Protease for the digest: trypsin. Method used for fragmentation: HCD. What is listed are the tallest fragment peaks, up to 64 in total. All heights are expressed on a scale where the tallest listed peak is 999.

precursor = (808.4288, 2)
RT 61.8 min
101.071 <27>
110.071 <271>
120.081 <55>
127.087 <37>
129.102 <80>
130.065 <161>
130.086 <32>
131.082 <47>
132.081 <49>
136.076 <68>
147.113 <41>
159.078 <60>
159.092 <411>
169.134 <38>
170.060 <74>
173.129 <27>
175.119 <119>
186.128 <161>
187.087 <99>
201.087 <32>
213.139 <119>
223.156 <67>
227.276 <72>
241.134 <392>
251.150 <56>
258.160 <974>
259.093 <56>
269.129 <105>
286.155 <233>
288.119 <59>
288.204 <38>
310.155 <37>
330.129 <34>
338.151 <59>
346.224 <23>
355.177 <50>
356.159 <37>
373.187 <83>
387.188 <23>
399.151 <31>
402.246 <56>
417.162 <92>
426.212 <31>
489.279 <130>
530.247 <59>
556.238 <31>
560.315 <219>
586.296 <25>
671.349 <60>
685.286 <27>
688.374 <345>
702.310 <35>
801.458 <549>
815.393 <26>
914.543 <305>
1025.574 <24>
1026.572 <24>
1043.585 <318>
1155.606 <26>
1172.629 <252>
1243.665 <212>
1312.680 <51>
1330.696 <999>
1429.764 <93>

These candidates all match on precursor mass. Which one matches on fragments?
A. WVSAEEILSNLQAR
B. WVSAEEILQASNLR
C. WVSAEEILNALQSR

B, that is, WVSAEEILQASNLR.

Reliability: 99%
Identified fragments:
| m/z | ion |
|---|---|
| 175.119 | y1 |
| 288.204 | y2 |
| 402.246 | y3 |
| 489.279 | y4 |
| 560.315 | y5 |
| 688.374 | y6 |
| 801.458 | y7 |
| 914.543 | y8 |
| 1043.585 | y9 |
| 1172.629 | y10 |
| 1243.665 | y11 |
| 1330.696 | y12 |
| 1429.764 | y13 |
| 286.155 | b2 |
| 373.187 | b3 |
| 702.310 | b6 |
| 815.393 | b7 |
| 671.349 | y6-NH3 |
| 1025.574 | y9-H2O |
| 1155.606 | y10-NH3 |
| 1312.680 | y12-H2O |
| 355.177 | b3-H2O |
| 426.212 | b4-H2O |
| 258.160 | a2 |
| 131.082 | int(SA-CO) |
| 159.078 | int(SA) |
| 201.087 | int(AE) |
| 259.093 | int(EE) |
| 288.119 | int(SAE) |
| 330.129 | int(AEE) |
| 387.188 | int(VSAE) |
| 417.162 | int(SAEE) |
| 101.071 | imm Q |
| 159.092 | imm W |
| 1026.572 | y9-H2O M+1 |